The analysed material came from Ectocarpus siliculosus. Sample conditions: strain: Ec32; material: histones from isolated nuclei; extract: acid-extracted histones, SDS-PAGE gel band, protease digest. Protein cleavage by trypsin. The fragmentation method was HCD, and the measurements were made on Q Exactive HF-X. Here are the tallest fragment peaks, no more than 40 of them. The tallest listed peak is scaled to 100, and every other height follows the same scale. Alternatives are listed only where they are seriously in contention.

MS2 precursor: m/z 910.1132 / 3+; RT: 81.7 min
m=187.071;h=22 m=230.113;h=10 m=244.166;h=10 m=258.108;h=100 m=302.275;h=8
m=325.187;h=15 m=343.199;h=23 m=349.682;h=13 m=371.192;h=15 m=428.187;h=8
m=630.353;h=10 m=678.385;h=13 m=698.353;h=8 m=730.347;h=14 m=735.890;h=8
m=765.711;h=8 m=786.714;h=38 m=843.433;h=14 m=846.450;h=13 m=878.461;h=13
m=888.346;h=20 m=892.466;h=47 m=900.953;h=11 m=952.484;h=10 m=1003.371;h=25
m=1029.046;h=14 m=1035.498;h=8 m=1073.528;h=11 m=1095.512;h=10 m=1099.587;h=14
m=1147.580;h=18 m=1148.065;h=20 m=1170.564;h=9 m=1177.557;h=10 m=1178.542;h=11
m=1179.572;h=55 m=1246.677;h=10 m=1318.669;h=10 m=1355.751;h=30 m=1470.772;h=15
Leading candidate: ADAIPDGWM[+15.9949]GLDN[+0.9840]GPEATKEIQAALK - medium; else ADAIPDGW[+15.9949]MGLDN[+0.9840]GPEATKEIQAALK - very low
Protein match: Phosphoglycerate kinase (Esi_0151_0005, D8LFP9)
Precursor neutral mass: 2727.318 Da
Fragment assignments (top candidate):
b2: 187.071
a3: 230.113
b3: 258.108
a4: 343.199
b4: 371.192
y13++: 678.385
y14++: 735.890
y17++: 878.461
y20++: 1073.528
y22-H2O++: 1170.564
y22++: 1179.572
y13: 1355.751
y14: 1470.772